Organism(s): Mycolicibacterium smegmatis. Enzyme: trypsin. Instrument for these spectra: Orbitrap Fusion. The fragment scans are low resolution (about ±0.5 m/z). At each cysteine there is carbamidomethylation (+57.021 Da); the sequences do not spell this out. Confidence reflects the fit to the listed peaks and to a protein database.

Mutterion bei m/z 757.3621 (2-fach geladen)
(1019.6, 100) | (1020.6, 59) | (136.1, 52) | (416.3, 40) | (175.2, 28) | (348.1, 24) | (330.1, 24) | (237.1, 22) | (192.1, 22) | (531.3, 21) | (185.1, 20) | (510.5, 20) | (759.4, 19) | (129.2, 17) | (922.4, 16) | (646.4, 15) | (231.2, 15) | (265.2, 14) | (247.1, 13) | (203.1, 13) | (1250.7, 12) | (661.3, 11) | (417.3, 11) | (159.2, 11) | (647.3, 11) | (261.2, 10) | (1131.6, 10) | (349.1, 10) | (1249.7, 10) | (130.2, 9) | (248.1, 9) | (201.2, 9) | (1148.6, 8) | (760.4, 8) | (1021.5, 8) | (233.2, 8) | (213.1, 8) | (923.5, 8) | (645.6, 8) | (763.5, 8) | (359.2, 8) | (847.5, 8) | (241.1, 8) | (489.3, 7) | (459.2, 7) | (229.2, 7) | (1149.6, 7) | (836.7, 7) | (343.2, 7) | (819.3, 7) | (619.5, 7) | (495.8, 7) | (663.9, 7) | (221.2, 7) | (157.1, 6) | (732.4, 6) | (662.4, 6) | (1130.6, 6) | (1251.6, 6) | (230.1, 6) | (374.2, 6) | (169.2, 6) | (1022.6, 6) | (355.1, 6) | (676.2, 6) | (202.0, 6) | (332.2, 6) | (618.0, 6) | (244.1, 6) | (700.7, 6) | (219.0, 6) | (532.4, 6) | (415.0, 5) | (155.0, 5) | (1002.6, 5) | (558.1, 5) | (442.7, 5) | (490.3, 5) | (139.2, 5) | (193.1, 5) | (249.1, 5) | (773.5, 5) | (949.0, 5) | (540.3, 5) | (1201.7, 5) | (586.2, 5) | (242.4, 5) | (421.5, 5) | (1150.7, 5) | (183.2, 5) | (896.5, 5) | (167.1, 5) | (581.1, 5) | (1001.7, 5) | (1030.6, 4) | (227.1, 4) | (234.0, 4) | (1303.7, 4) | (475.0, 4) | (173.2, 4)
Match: YTTEPYLDDGALR
Confidence: very strong, 99%
Close rivals: -
Modified residues: none
Bond coverage: 10 of 12
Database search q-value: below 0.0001
Protein match: Phosphogluconate dehydratase (edd, A0QP89)
Protein positions: 384-396
Measured neutral mass: 1512.710 Da
Marked peaks:
- y9, 1019.6
- y9 M+1, 1020.6
- y4, 416.3
- y1, 175.2
- b3-H2O, 348.1
- a2, 237.1
- y5, 531.3
- y9^2+, 510.5
- y7, 759.4
- y8, 922.4
- y6, 646.4
- b2, 265.2
- b2-H2O, 247.1
- y4 M+1, 417.3
- y10-NH3, 1131.6
- y11, 1249.7
- y10, 1148.6
- y7 M+1, 760.4
- y8 M+1, 923.5
- y3, 359.2
- y10 M+1, 1149.6
- y1-H2O, 157.1
- y10-H2O, 1130.6
- y5 M+1, 532.4
- y9-NH3, 1002.6